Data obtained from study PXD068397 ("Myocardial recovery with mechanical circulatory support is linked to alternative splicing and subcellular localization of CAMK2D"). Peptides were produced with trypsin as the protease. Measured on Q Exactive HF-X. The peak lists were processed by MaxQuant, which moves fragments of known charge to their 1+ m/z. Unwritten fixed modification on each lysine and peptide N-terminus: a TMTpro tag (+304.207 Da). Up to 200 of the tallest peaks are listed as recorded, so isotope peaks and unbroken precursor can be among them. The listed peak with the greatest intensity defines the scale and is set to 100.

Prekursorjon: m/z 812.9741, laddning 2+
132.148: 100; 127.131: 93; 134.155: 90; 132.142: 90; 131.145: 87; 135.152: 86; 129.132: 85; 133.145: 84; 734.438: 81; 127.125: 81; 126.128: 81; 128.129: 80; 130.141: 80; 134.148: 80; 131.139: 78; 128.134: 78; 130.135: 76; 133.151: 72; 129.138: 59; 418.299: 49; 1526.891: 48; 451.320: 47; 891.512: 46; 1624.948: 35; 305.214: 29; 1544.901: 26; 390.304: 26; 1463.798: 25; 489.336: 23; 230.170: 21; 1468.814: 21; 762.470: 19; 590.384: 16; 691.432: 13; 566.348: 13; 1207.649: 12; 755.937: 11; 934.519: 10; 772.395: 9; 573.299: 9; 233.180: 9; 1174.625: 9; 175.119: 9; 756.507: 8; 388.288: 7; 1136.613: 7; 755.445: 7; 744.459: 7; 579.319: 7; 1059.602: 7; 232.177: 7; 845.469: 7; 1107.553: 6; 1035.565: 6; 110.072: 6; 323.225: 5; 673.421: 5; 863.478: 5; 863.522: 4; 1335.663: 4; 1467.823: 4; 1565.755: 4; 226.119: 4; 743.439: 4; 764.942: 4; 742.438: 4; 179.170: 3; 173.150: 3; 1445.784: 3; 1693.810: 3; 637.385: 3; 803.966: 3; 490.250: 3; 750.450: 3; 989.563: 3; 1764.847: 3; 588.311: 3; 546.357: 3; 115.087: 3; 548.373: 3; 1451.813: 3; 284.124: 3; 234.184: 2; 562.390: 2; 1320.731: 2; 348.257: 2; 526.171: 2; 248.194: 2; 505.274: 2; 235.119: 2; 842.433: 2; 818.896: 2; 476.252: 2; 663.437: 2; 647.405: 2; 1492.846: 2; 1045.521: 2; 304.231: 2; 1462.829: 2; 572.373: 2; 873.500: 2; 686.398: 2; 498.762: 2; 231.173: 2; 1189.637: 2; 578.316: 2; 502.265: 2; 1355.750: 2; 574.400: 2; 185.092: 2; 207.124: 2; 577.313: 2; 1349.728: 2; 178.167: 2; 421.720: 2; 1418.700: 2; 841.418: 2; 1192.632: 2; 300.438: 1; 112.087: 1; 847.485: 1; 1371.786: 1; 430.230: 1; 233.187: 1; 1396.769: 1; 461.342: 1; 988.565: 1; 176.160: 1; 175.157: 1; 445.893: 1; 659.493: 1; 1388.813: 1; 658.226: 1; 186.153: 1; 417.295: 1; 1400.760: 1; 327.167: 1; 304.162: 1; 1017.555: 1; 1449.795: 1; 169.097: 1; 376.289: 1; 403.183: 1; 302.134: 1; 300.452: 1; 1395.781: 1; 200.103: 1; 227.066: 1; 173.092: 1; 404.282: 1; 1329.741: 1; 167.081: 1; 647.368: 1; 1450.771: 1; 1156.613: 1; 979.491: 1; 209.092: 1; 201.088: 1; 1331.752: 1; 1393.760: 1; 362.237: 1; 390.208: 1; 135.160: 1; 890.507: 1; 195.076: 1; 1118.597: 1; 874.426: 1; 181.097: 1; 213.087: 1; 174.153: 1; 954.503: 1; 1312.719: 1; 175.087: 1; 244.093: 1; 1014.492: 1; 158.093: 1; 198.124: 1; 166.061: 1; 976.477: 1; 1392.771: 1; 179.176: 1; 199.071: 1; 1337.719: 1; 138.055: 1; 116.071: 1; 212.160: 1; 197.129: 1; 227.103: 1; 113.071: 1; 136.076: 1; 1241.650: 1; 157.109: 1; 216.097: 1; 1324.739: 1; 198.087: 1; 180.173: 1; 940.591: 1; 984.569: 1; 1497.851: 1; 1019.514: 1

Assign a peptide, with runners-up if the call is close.
IATTAEPADK (0.99)

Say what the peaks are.
reporter ion = 126.13, reporter ion = 127.13, reporter ion = 127.13, reporter ion = 128.13, reporter ion = 128.13, reporter ion = 129.13, reporter ion = 129.14, reporter ion = 130.14, reporter ion = 130.14, reporter ion = 131.14, reporter ion = 131.15, reporter ion = 132.14, reporter ion = 132.15, reporter ion = 133.15, reporter ion = 133.15, reporter ion = 134.15, reporter ion = 134.16, reporter ion = 135.15, reporter ion = 135.16, internal PA = 169.10, internal AT = 173.09, internal AE = 201.09, internal EP-18 = 209.09, internal EP = 227.10, internal PAD = 284.12, internal TAE = 302.13, tag ion = 305.21, a1 = 390.30, internal TTAE = 403.18, b1 = 418.30, y1 = 451.32, a2 = 461.34, b2 = 489.34, a3 = 562.39, y2 = 566.35, b3-18 = 572.37, b3 = 590.38, y3 = 637.39, a4 = 663.44, b4-18 = 673.42, b4 = 691.43, y4 = 734.44, b5-18 = 744.46, b5 = 762.47, precursor-18^2 = 803.97, y5-18 = 845.47, y5 = 863.48, a6 = 863.52, b6-18 = 873.50, b6 = 891.51, y6 = 934.52, b7 = 988.57, y7-18 = 1017.56, y7 = 1035.57, b8 = 1059.60, y8-18 = 1118.60, y8 = 1136.61, b9-18 = 1156.61, b9 = 1174.63, y9-18 = 1189.64, y9 = 1207.65, precursor = 1624.95

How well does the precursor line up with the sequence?
We calculate m/z 812.9737, so the error is +0.5 ppm.